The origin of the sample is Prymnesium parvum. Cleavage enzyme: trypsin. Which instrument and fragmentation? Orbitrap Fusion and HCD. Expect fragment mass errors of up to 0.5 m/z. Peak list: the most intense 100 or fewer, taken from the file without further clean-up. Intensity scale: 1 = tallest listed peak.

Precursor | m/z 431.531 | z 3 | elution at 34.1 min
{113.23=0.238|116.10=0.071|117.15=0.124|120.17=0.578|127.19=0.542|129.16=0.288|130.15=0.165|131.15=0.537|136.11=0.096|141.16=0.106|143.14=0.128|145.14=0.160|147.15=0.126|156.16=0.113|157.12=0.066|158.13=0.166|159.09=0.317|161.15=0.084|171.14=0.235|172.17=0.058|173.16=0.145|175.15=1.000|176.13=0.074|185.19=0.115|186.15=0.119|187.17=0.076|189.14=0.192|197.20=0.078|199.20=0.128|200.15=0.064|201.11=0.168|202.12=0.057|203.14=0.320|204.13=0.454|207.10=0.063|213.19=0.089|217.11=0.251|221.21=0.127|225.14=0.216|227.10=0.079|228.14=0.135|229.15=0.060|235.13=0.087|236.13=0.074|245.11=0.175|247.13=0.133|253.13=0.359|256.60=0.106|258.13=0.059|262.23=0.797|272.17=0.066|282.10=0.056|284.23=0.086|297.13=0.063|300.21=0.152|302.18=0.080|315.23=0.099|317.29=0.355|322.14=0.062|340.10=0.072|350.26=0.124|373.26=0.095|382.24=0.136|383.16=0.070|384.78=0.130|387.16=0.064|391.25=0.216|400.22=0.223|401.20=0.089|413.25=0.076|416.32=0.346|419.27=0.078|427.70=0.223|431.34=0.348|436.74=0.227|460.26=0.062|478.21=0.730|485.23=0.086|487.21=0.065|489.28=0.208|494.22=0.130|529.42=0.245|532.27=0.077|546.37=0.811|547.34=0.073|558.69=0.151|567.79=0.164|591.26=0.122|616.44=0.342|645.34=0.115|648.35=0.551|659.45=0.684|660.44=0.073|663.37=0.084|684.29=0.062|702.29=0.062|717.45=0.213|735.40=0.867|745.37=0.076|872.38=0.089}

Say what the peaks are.
175.15: y1
262.23: y2
391.25: y3
478.21: y4
591.26: y5
648.35: y6
735.40: y7
872.38: y8
436.74: y8++
494.22: y9++
567.79: y10++
159.09: b2
645.34: b6
702.29: b7
158.13: y1-NH3
245.11: y2-NH3
460.26: y4-H2O
684.29: b7-H2O
131.15: a2
120.17: immonium F

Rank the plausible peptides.
GTFDHSGLSESR
Est. probability: 99%